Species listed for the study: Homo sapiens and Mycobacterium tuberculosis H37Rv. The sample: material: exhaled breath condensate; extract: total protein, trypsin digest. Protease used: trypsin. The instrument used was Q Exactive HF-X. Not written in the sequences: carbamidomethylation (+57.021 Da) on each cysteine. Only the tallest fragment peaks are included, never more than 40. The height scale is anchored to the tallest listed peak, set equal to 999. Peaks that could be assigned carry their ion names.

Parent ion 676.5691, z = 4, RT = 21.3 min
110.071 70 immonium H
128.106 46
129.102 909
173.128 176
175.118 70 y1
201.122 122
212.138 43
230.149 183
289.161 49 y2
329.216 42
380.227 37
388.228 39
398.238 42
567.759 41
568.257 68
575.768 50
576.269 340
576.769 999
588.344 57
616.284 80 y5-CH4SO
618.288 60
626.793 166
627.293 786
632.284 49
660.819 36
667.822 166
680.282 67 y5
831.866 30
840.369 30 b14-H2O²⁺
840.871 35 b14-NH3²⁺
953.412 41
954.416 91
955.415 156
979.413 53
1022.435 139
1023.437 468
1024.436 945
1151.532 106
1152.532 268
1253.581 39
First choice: HTTERDFHVDEQTTVKVPM[Oxidation]M[Oxidation]NR
Confidence: weak
Alternatives: n/a